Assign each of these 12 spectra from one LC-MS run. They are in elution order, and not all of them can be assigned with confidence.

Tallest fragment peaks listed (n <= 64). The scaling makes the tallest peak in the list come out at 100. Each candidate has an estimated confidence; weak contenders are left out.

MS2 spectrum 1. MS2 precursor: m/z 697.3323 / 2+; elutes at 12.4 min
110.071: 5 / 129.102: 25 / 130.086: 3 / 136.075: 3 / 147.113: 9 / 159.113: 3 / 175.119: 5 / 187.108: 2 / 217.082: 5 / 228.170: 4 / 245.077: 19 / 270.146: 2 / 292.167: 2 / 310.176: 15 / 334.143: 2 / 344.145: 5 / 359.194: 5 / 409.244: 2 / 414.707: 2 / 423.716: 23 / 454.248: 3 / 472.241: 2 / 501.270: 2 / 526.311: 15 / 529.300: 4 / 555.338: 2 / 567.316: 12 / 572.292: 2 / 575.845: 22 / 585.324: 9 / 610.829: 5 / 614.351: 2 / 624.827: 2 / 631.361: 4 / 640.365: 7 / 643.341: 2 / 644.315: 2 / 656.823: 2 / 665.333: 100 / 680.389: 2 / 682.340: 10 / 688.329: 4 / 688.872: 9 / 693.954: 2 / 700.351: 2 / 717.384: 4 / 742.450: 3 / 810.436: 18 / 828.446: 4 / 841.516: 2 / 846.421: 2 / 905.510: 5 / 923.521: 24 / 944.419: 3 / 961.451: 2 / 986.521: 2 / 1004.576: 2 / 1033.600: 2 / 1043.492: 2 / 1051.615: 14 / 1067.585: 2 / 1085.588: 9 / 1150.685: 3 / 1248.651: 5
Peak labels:
175.119 → y1 +R
717.384 → y6
359.194 → y6^2+
846.421 → y7 +E
423.716 → y7^2+
961.451 → y8 +D
187.108 → b2 +SV
334.143 → b3 +M[Oxidation]
643.341 → y5-NH3
700.351 → y6-NH3
414.707 → y7-H2O^2+
944.419 → y8-NH3
1043.492 → y9-NH3
270.146 → b3-CH4SO
159.113 → a2
665.333 → p-CH4SO^2+
688.329 → p-H2O^2+
Best match: SVM[Oxidation]VDEGPTMRR
Match probability: 90%
Cleavages seen: 6 of 11; Protein's organism: Akkermansia muciniphila; Measured neutral mass: 1392.650 Da

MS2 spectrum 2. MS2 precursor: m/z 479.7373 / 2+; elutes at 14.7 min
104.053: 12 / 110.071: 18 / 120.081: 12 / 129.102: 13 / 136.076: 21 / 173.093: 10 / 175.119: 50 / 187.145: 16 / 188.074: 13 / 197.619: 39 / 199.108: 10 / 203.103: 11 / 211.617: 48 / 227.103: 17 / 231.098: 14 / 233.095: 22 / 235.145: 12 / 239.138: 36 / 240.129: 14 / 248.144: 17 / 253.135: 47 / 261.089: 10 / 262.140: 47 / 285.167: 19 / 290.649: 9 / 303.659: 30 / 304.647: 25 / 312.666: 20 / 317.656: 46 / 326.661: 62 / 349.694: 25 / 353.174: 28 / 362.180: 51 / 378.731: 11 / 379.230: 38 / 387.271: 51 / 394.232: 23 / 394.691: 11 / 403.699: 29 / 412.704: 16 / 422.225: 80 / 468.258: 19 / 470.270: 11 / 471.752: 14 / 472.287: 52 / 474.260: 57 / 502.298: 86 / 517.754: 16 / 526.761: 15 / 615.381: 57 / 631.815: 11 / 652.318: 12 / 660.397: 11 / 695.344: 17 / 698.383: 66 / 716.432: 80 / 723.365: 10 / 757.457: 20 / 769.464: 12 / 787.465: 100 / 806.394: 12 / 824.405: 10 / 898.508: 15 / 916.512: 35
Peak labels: none
Best match: unknown
Measured neutral mass: 957.460 Da
Part of the spectrum fits: RAGHTEATIDLVR [z=3] - y1 175.119, b3 285.167, y3 387.271, b4 422.225, y4 502.298, y5 615.381, b6 652.318, y6 716.432, y7 787.465, b8 824.405, y8 916.512

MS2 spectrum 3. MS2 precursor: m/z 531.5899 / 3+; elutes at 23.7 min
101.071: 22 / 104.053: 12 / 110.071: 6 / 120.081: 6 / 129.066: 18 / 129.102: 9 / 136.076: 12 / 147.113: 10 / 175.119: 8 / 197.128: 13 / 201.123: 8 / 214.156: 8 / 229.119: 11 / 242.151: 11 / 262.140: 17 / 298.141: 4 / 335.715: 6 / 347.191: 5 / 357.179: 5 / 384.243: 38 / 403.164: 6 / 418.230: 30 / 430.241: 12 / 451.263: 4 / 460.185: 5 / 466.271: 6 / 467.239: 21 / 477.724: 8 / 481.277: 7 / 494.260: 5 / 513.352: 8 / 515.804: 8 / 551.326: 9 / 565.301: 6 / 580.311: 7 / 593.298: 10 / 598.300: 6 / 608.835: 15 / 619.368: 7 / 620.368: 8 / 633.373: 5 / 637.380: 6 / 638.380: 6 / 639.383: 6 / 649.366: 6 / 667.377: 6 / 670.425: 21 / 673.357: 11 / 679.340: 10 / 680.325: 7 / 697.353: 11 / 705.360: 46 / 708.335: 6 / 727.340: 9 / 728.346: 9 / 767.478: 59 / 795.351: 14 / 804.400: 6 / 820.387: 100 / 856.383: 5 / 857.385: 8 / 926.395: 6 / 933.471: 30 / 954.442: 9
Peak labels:
147.113 → y1 +K
347.191 → y3 +AE
494.260 → y4 +F
565.301 → y5 +A
680.325 → y6 +D
795.351 → y7 +D
926.395 → y8 +M
667.377 → b6
129.102 → y1-H2O
481.277 → b4-H2O
649.366 → b6-H2O
639.383 → a6
101.071 → imm Q
104.053 → imm M
120.081 → imm F
Best match: EKQLPAMDDAFAEK
Match probability: 90%
Cleavages seen: 7 of 13; Protein's organism: Akkermansia muciniphila; Measured neutral mass: 1591.748 Da
Likely also present: KRPAPSPEEFFER [z=3] - y1 175.119, y4 598.300, b6 637.380, y5 727.340, y6 856.383

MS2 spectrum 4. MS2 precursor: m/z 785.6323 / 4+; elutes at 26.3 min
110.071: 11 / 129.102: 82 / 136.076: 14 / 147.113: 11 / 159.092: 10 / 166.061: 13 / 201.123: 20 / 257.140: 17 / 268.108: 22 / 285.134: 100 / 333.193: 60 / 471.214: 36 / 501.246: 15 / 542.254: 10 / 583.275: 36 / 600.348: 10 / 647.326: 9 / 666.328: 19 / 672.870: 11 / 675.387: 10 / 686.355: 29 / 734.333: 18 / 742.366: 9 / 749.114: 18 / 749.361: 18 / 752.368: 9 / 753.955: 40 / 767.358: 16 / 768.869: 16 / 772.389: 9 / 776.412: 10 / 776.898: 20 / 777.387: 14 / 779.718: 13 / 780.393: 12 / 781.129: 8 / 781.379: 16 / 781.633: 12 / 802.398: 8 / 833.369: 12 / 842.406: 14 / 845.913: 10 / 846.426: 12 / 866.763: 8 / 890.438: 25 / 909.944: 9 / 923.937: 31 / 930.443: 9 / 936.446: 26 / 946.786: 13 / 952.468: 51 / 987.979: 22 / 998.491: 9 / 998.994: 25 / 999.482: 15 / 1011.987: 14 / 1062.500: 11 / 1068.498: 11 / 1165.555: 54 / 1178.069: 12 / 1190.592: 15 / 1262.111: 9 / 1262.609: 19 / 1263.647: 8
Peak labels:
147.113 → y1 +K
333.193 → y2 +W
675.387 → y5 +VKD
1068.498 → y8 +DYD
1165.555 → y9 +P
583.275 → y9^2+
647.326 → y10^2+ +K
802.398 → y12^2+ +FY
1178.069 → y19^2+
866.763 → y21^3+ +KD
890.438 → y22^3+ +A
952.468 → y23^3+ +W
285.134 → b2 +FH
471.214 → b3 +W
542.254 → b4 +A
768.869 → b13^2+
842.406 → b14^2+ +F
923.937 → b15^2+ +Y
987.979 → b16^2+ +K
936.446 → b23^3+
129.102 → y1-H2O
772.389 → y6-H2O
767.358 → b6-H2O
257.140 → a2
781.129 → p-H2O^4+
781.379 → p-NH3^4+
501.246 → WAKD internal
110.071 → imm H
136.076 → imm Y
159.092 → imm W
781.633 → p-NH3^4+ iso1
Best match: FHWAKDPQSRPADFYKPDYDVKDWK
Match probability: 99%
Cleavages seen: 12 of 24; Protein's organism: Akkermansia muciniphila; Measured neutral mass: 3138.500 Da

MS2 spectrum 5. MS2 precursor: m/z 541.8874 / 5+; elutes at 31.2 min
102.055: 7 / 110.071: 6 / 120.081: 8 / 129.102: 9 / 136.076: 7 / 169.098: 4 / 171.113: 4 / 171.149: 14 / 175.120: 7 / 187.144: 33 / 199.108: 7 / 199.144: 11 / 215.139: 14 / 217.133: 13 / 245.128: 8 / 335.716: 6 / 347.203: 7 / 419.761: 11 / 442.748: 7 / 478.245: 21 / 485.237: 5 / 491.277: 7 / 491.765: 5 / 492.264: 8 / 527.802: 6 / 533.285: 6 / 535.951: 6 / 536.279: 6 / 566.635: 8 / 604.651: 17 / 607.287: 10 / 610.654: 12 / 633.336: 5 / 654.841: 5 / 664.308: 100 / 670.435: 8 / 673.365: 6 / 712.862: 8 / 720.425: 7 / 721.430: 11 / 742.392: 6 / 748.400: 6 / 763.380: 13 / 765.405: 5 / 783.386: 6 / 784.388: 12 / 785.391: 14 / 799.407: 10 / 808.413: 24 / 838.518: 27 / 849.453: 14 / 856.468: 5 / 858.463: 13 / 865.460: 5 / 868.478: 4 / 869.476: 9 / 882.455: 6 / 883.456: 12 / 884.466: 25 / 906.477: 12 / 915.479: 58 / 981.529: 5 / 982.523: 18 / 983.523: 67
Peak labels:
175.120 → y1 +R
347.203 → y3 +TA
478.245 → y4 +M
607.287 → y5 +E
664.308 → y6 +G
763.380 → y7 +V
215.139 → b2 +TI
673.365 → b13^2+
765.405 → b15^2+ +PS
858.463 → b17^2+ +VS
915.479 → b18^2+ +N
610.654 → b18^3+
784.388 → y15-NH3^2+
849.453 → b17-H2O^2+
906.477 → b18-H2O^2+
187.144 → a2
171.113 → GI internal
485.237 → PSVSN internal
102.055 → imm E
110.071 → imm H
Best match: TITGIAKEIGHSHPSVSNIVGEMTAR
Match probability: 90%
Cleavages seen: 11 of 25; Protein's organism: Akkermansia muciniphila; Measured neutral mass: 2704.401 Da

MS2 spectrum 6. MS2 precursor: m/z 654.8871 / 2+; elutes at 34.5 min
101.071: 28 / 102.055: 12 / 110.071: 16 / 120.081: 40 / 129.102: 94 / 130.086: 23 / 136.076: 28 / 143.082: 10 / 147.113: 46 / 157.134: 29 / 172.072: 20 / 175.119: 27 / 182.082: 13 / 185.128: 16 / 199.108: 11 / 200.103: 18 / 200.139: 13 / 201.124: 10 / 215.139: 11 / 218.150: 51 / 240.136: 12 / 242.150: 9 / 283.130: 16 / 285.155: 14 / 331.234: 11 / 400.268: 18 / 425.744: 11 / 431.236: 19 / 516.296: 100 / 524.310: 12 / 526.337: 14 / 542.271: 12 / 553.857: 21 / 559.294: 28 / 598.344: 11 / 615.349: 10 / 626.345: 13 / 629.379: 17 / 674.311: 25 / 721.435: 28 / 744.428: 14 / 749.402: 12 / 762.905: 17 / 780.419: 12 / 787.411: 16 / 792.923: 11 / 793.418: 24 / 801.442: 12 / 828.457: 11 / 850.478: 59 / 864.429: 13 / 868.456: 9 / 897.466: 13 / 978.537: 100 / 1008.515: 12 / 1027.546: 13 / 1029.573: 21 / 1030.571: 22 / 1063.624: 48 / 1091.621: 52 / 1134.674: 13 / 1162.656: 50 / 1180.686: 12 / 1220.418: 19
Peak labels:
147.113 → y1 +K
218.150 → y2 +A
331.234 → y3 +I
744.428 → y7
721.435 → b7
850.478 → b8 +E
425.744 → b8^2+
978.537 → b9 +Q
1091.621 → b10 +I
1162.656 → b11 +A
129.102 → y1-H2O
130.086 → y1-NH3
200.139 → y2-H2O
201.124 → y2-NH3
1063.624 → a10
101.071 → imm Q
102.055 → imm E
Best match: [Gln->pyro-Glu]-QALLRGVEQIAK
Match probability: 99%
Cleavages seen: 6 of 11; Protein's organism: Akkermansia muciniphila; Measured neutral mass: 1307.760 Da
Likely also present: KGQVLFQIDPRPFQATLDQAQGR [z=4] - y1 175.119, y4 431.236, b5 526.337, y5 559.294, y7 787.411, b9 1029.573

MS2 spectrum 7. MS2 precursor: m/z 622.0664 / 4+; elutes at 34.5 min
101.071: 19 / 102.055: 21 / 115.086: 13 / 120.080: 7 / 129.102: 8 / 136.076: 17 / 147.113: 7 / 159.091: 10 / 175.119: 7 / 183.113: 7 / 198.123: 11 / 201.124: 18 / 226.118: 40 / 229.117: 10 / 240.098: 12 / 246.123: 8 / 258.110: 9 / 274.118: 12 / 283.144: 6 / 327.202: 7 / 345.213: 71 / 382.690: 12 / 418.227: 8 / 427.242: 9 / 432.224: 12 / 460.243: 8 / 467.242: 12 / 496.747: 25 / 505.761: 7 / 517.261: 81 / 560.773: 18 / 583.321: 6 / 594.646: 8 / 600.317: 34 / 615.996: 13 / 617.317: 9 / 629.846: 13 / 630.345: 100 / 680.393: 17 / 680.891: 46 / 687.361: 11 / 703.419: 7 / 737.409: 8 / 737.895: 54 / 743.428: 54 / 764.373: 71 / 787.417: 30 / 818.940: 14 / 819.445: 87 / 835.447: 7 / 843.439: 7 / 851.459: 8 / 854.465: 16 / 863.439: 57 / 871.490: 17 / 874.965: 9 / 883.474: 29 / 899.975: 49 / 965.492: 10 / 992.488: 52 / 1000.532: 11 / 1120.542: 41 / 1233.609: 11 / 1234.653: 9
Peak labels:
175.119 → y1 +R
629.846 → y11^2+
687.361 → y12^2+ +D
787.417 → y14^2+ +VT
899.975 → y16^2+ +PQ
600.317 → y16^3+
229.117 → b2 +EV
102.055 → a1
201.124 → a2
101.071 → imm Q
120.080 → imm F
159.091 → imm W
Best match: EVSWGQPQVTDASHLVVFCARR
Match probability: 90%
Cleavages seen: 6 of 21; Protein's organism: Akkermansia muciniphila; Measured neutral mass: 2484.236 Da
Likely also present: YFRPAEVEQLLGDPTK [z=3] - y1 147.113, y3 345.213, y4 460.243, b3 467.242, y5 517.261, y6 630.345, y7 743.428, b6 764.373, b7 863.439, y8 871.490, b8 992.488, y9 1000.532, b9 1120.542

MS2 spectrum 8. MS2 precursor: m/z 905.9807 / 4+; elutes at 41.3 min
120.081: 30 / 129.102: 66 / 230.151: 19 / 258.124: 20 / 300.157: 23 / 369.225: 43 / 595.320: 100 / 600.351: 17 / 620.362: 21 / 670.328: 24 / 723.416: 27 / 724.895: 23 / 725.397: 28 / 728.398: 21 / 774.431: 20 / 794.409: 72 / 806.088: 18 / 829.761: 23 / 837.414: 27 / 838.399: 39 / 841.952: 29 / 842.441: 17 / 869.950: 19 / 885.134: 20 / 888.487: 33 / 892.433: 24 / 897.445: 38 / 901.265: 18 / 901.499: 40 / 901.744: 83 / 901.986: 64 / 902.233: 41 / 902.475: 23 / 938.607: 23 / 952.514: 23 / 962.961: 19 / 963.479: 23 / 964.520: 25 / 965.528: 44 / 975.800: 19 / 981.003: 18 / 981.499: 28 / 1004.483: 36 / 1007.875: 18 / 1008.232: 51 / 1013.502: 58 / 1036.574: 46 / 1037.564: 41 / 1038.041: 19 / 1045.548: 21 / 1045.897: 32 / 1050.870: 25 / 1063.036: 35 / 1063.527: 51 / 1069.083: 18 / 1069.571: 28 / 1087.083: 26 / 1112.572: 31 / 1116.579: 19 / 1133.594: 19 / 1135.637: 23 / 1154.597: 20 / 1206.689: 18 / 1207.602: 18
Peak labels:
369.225 → y3 +PPR
595.320 → y5 +PE
723.416 → y6 +K
965.528 → y8 +EI
1036.574 → y9 +A
1135.637 → y10 +V
1206.689 → y11 +A
724.895 → y13^2+ +NQ
774.431 → y14^2+ +V
1069.083 → y19^2+
1133.594 → y20^2+ +E
1007.875 → y27^3+
1045.548 → y28^3+ +L
258.124 → b2 +AW
600.351 → b5 +TKL
728.398 → b6 +Q
981.003 → b17^2+
1087.083 → b19^2+ +LV
952.514 → b8-NH3
901.499 → p-H2O^4+
901.744 → p-NH3^4+
300.157 → VAE internal
120.081 → imm F
725.397 → y13^2+ iso1
981.499 → b17^2+ iso1
Best match: AWTKLQQLSGNKESFQNLVNQAVAEIKPEPPR
Match probability: 90%
Cleavages seen: 16 of 31; Protein's organism: Akkermansia muciniphila; Measured neutral mass: 3619.894 Da

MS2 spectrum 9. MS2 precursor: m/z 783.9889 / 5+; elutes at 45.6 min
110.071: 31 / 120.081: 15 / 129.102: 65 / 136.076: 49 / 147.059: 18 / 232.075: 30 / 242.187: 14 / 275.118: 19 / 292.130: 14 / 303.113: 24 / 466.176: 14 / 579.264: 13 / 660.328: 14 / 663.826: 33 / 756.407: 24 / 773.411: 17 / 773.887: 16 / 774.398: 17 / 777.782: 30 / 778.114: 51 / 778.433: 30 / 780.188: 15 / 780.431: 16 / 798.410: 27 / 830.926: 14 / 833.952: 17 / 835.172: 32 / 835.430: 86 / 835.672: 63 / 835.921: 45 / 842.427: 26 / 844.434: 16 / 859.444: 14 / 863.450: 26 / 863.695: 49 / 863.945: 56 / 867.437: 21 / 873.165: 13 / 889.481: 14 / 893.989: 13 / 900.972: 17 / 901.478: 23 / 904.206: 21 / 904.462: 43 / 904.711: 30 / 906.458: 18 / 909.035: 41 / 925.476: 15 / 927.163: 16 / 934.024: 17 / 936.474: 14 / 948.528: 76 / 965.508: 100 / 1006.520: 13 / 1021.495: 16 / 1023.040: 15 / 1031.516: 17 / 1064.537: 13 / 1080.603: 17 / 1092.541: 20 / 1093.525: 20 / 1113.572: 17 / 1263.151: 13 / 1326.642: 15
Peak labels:
660.328 → y6
906.458 → y8 +FV
1021.495 → y9 +D
1092.541 → y10 +A
1326.642 → y12 +PH
663.826 → y12^2+
867.437 → y16^2+
925.476 → y27^3+
232.075 → b3 +ACG
303.113 → b4 +A
466.176 → b5 +Y
579.264 → b6 +L
129.102 → y1-H2O
147.059 → a2
275.118 → a4
292.130 → GAY internal
110.071 → imm H
120.081 → imm F
136.076 → imm Y
Best match: ACGAYLFVDMAHIAGLVAGGQHPNPVPHADFVSSTTHK
Match probability: 90%
Cleavages seen: 11 of 37; Protein's organism: Akkermansia muciniphila; Measured neutral mass: 3914.908 Da

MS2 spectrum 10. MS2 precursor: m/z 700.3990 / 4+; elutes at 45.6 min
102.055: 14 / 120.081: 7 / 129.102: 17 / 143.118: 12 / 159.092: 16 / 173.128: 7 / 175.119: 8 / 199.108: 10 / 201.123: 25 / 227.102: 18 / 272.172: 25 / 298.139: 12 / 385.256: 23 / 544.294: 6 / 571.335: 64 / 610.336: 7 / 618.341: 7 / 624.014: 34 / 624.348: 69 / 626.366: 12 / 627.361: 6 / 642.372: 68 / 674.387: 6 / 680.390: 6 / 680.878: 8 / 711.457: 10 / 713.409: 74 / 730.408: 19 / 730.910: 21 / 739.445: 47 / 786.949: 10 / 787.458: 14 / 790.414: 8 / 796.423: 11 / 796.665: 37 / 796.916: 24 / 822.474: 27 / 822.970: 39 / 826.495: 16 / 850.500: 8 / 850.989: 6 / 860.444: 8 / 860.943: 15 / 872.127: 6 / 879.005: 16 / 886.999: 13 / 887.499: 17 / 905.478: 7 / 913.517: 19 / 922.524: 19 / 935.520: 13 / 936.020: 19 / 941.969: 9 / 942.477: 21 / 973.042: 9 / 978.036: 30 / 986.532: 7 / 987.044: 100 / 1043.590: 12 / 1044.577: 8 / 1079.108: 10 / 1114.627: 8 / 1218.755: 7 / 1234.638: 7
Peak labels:
175.119 → y1 +R
272.172 → y2 +P
385.256 → y3 +L
571.335 → y4 +W
642.372 → y5 +A
713.409 → y6 +A
826.495 → y7 +I
626.366 → b6
739.445 → b7 +I
1218.755 → b12
850.500 → b17^2+
879.005 → b18^2+ +G
922.524 → b19^2+ +S
987.044 → b20^2+ +E
1043.590 → b21^2+ +I
1079.108 → b22^2+ +A
1114.627 → b23^2+ +A
973.042 → y19-H2O^2+
913.517 → b19-H2O^2+
978.036 → b20-H2O^2+
173.128 → SL-CO internal
201.123 → SL internal
102.055 → imm E
159.092 → imm W
Best match: LREGLGIPVGIIHSSLGGSEIAAWLPR
Match probability: 50%
Could also be: LREGLGIPVGIIHSSLGGSEIAAWIPR (50%)
Measured neutral mass: 2797.567 Da

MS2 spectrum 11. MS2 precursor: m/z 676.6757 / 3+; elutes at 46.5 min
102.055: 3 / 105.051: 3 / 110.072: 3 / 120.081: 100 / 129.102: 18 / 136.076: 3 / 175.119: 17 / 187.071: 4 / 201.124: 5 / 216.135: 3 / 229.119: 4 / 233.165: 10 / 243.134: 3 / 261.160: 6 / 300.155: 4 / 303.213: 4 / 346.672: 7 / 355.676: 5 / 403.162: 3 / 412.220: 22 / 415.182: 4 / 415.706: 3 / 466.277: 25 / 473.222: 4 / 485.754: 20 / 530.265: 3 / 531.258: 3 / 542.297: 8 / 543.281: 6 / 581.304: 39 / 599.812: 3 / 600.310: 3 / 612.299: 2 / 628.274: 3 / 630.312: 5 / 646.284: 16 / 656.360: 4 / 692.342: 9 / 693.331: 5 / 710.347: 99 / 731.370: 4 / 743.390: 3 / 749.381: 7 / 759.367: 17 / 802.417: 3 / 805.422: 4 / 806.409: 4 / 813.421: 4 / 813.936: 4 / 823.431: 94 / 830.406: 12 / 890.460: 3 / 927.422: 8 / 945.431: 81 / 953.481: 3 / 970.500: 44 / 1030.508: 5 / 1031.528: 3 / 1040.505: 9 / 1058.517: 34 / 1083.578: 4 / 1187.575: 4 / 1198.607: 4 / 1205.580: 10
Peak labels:
175.119 → y1 +R
303.213 → y2 +K
466.277 → y3 +Y
581.304 → y4 +D
710.347 → y5 +E
355.676 → y5^2+
823.431 → y6 +L
412.220 → y6^2+
970.500 → y7 +F
485.754 → y7^2+
1083.578 → y8 +L
542.297 → y8^2+
1198.607 → y9 +D
599.812 → y9^2+
749.381 → y12^2+ +DLA
813.421 → y13^2+ +K
403.162 → b4
531.258 → b5 +K
646.284 → b6 +D
759.367 → b7 +L
830.406 → b8 +A
415.706 → b8^2+
945.431 → b9 +D
473.222 → b9^2+
1058.517 → b10 +L
1205.580 → b11 +F
692.342 → y5-H2O
346.672 → y5-H2O^2+
805.422 → y6-H2O
806.409 → y6-NH3
953.481 → y7-NH3
628.274 → b6-H2O
927.422 → b9-H2O
1040.505 → b10-H2O
1187.575 → b11-H2O
731.370 → a7
187.071 → AD internal
201.124 → DL-CO internal
216.135 → SK internal
229.119 → DL internal
233.165 → LF-CO internal
243.134 → LE internal
261.160 → LF internal
300.155 → DLA internal
415.182 → DLAD internal
102.055 → imm E
120.081 → imm F
136.076 → imm Y
600.310 → y9^2+ iso1
Best match: [Gln->pyro-Glu]-QGFSKDLADLFLEDYKR
Match probability: 99%
Cleavages seen: 13 of 16; Protein's organism: Akkermansia muciniphila; Measured neutral mass: 2027.005 Da

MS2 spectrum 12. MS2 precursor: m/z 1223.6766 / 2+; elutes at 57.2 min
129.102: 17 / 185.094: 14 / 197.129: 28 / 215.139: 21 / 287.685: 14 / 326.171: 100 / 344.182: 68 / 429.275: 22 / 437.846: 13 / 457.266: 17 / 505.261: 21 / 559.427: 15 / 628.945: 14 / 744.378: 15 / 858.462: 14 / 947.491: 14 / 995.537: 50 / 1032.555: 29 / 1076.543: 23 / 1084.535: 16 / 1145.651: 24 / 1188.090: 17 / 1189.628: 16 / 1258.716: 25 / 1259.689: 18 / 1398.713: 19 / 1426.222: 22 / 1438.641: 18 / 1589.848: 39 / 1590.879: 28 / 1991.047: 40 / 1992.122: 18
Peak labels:
505.261 → y5
1032.555 → y10
1145.651 → y11 +L
1258.716 → y12 +I
1589.848 → y15 +TTE
995.537 → y19^2+
215.139 → b2 +IT
344.182 → b3 +E
457.266 → b4 +I
129.102 → y1-H2O
197.129 → b2-H2O
326.171 → b3-H2O
Best match: ITEIPFGVTTEILIDSIVSAAEK
Match probability: 45%
Could also be: ITEIPFGVTTELLIDSIVSAAEK (45%)
Measured neutral mass: 2445.339 Da

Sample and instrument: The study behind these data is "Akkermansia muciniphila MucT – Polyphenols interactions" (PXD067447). The sample was obtained from Akkermansia muciniphila ATCC BAA-835. Recorded for this sample: strain: MucT (ATCC BAA-835); material: cells; medium: basal medium; treatment: vehicle control; time: 12 h. Cleavage enzyme: trypsin. Fragmentation was carried out by HCD, with Orbitrap Exploris 480 as the instrument.